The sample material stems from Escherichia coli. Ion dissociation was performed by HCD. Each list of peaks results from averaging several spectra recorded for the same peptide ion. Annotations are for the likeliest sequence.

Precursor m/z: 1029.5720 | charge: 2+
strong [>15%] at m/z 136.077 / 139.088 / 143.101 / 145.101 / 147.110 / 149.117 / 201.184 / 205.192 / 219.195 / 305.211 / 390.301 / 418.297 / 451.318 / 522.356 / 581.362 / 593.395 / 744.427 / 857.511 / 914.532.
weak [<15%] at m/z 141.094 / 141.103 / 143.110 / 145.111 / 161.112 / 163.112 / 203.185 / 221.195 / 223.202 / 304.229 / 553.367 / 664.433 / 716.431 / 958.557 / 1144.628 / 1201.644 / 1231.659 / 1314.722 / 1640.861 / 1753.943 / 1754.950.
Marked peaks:
* 451.318 = y1
* 522.356 = y2
* 593.395 = y3
* 664.433 = y4
* 914.532 = y6
* 1201.644 = y9
* 1314.722 = y10
* 1640.861 = y12
* 418.297 = b1
* 581.362 = b2
* 744.427 = b3
* 857.511 = b4
* 958.557 = b5
* 1144.628 = b7
* 1231.659 = b8
* 390.301 = a1
* 553.367 = a2
* 716.431 = a3
* 136.077 = imm(Y)
* 305.211 = intact tag
Potential peptides:
1. [+304.2054]-IYYITADSYAAAK[+304.2054]	confident
Modifications: an iTRAQ 8-plex tag on the N-terminus and an iTRAQ 8-plex tag on K13
Cleavages seen: 11 of 12
Order taken from the database: A6-D7